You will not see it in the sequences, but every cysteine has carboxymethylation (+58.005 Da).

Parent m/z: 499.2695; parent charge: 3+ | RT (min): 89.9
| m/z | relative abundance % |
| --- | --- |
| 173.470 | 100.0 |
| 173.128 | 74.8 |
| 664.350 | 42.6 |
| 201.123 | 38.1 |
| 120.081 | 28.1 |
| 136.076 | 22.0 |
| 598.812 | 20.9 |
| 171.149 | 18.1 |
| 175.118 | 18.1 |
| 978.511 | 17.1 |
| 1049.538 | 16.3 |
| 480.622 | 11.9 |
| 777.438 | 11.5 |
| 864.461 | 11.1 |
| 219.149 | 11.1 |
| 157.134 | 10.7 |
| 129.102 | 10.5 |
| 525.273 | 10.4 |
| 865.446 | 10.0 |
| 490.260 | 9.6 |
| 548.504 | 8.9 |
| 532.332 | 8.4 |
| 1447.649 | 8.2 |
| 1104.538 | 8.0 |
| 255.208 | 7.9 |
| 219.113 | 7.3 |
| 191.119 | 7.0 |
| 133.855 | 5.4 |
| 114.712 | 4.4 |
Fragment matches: immonium F (120.081) | a(2) (173.128) | y(1) (175.118) | int FA-CO (191.119) | b(2) (201.123) | int FA (219.113) | y(9)++ (525.273) | y(10)++ (598.812) | y(5) (664.350) | y(6) (777.438) | y(7) (864.461) | y(8) (978.511) | y(9) (1049.538)
Sequence: SLVFANSISCIKR
How sure: 99%
Mods: only the fixed ones | Calculated mass: 1494.7864 Da | Mass error: +0.1 ppm | Protein: ATP-dependent RNA helicase DDX24 (DDX24, Q9GZR7)

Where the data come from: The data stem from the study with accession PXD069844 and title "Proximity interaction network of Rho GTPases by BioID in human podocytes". The sample was taken from Homo sapiens. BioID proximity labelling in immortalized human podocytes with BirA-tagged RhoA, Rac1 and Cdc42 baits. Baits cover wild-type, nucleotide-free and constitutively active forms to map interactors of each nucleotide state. Experimental condition: material: immortalized podocytes, streptavidin pulldown. Enzymatic digestion was performed using trypsin. The mass spectrometer used for acquisition was Orbitrap Fusion.